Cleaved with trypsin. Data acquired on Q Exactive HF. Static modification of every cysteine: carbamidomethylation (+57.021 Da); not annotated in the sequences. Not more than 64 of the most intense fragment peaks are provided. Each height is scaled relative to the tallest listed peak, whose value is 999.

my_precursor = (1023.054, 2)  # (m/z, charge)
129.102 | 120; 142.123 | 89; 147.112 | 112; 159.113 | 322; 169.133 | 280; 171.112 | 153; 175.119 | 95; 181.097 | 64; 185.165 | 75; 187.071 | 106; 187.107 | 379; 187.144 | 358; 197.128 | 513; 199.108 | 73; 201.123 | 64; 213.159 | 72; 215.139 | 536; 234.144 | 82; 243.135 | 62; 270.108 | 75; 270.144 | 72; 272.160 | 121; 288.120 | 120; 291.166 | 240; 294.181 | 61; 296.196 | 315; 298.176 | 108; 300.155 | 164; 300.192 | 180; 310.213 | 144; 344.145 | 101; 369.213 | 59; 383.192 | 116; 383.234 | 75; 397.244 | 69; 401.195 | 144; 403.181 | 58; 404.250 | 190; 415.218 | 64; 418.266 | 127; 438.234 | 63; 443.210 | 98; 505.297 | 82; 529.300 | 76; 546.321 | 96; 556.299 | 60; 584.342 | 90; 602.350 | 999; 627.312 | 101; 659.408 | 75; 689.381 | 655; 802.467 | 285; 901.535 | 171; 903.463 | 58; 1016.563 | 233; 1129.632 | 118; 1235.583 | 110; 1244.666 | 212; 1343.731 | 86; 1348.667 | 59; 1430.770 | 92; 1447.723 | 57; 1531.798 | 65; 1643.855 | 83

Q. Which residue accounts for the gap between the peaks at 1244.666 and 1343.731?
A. Measured gap 99.065 versus residue mass 99.068: a match to valine (V).

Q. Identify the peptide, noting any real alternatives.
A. LTIGETSVDLDVLSPTLGSK
Reliability: firm

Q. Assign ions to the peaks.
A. 129.102 (y1-H2O) | 147.112 (y1) | 171.112 (internal IG) | 181.097 (internal PT-H2O) | 185.165 (internal VL-CO) | 187.071 (internal GE) | 187.144 (a2) | 197.128 (b2-H2O) | 199.108 (internal PT) | 201.123 (internal LS) | 213.159 (internal VL) | 215.139 (b2) | 234.144 (y2) | 270.108 (internal GET-H2O) | 272.160 (internal TIG) | 288.120 (internal GET) | 291.166 (y3) | 298.176 (internal LSP) | 300.155 (internal IGE) | 310.213 (b3-H2O) | 344.145 (internal DLD) | 369.213 (internal PTLG) | 397.244 (internal VLSP) | 403.181 (internal TSVD) | 404.250 (y4) | 415.218 (internal SVDL) | 443.210 (internal VDLD) | 505.297 (y5) | 584.342 (y6-H2O) | 602.350 (y6) | 689.381 (y7) | 802.467 (y8) | 901.535 (y9) | 1016.563 (y10) | 1129.632 (y11) | 1244.666 (y12) | 1343.731 (y13) | 1430.770 (y14)
Likely also present: SVLTPVVISNMDEIQGLTK (2+, m/z 1022.55): 187.107 (b2) | 300.192 (b3) | 418.266 (y4) | 546.321 (y5) | 659.408 (y6) | 1235.583 (y11) | 1348.667 (y12) | 1643.855 (y15)